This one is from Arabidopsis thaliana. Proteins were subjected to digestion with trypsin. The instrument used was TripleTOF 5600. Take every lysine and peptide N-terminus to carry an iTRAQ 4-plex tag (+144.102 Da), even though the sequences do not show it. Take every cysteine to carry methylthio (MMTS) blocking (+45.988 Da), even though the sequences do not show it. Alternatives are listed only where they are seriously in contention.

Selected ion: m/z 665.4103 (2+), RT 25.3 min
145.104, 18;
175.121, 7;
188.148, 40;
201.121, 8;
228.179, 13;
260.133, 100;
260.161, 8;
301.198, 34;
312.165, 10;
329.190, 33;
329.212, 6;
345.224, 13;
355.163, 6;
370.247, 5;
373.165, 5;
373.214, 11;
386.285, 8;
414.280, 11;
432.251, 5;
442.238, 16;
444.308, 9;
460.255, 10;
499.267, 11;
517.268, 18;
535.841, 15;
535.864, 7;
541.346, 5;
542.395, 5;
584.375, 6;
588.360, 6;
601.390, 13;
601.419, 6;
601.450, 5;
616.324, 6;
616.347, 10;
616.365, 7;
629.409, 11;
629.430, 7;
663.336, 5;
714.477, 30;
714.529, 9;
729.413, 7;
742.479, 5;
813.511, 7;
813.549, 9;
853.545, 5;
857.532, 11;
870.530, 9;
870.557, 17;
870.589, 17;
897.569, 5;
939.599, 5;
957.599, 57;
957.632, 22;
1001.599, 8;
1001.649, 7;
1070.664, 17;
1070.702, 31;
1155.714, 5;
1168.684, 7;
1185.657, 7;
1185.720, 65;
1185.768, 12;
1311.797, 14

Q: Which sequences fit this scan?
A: DISGVIKPGR, very strong, 99%

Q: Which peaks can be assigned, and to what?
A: 175.12 is y1, 201.12 is int IS, 260.13 is b1, 312.17 is y3-NH3, 329.19 is y3, 345.22 is a2, 373.21 is b2, 386.29 is int IK, 432.25 is a3, 442.24 is b3-H2O, 460.26 is b3, 499.27 is b4-H2O, 517.27 is b4, 535.84 is y9^2, 601.39 is y4, 616.35 is b5, 714.48 is y5, 729.41 is b6, 813.55 is y6, 853.55 is y7-NH3, 870.56 is y7, 939.60 is y8-H2O, 957.60 is y8, 1070.66 is y9, 1155.71 is b9

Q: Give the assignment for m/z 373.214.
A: What appears at m/z 373.214 is b2, namely the first 2 residues (DI), charge 1+.